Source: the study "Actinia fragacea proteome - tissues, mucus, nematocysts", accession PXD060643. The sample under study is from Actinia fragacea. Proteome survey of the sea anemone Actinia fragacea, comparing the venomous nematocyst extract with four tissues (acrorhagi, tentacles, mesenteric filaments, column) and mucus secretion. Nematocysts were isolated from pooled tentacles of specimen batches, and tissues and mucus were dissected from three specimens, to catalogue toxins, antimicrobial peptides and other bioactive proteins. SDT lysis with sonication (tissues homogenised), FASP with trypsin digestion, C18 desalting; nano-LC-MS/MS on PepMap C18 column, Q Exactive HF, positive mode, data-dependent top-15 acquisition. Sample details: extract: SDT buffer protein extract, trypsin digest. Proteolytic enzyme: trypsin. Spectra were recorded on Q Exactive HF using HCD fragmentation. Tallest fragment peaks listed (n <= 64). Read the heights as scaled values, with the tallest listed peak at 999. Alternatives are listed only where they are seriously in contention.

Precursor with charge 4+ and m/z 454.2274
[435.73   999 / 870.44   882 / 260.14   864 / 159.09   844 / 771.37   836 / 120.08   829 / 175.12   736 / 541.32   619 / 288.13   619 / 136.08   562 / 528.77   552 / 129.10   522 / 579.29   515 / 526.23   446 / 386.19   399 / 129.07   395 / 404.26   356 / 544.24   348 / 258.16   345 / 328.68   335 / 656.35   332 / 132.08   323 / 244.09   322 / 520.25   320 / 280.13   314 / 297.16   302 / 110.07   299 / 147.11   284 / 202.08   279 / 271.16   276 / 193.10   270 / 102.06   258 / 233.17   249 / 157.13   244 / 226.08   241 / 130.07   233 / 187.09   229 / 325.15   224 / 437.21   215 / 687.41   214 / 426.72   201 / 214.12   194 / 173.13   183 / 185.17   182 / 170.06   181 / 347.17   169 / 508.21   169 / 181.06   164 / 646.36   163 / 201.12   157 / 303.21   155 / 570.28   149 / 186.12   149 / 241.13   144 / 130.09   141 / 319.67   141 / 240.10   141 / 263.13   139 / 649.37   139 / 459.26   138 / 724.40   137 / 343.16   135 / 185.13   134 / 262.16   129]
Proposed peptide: ENVNSLTWVDDHTKR
Confidence: 0.99
Mods: none
Precursor mass error: +2.8 ppm
Precursor neutral mass: 1812.880 Da
Residues the ladder does not order: E1-N2, N4-S5
Assigned peaks: 102.06 (a1) | 110.07 (immonium H) | 159.09 (immonium W) | 173.13 (internal SL-CO) | 175.12 (y1) | 186.12 (internal NV-CO) | 201.12 (internal SL) | 202.08 (internal NS) | 214.12 (internal NV) | 226.08 (b2-H2O) | 244.09 (b2) | 260.14 (internal TW-CO) | 262.16 (y4-H2O(2+)) | 271.16 (y4(2+)) | 288.13 (internal TW) | 303.21 (y2) | 319.67 (y5-H2O(2+)) | 325.15 (b3-H2O) | 328.68 (y5(2+)) | 343.16 (b3) | 386.19 (y6(2+)) | 404.26 (y3) | 426.72 (y7-H2O(2+)) | 435.73 (y7(2+)) | 520.25 (y8-NH3(2+)) | 526.23 (b5-H2O) | 528.77 (y8(2+)) | 541.32 (y4) | 544.24 (b5) | 570.28 (y9-H2O(2+)) | 579.29 (y9(2+)) | 656.35 (y5) | 771.37 (y6) | 870.44 (y7)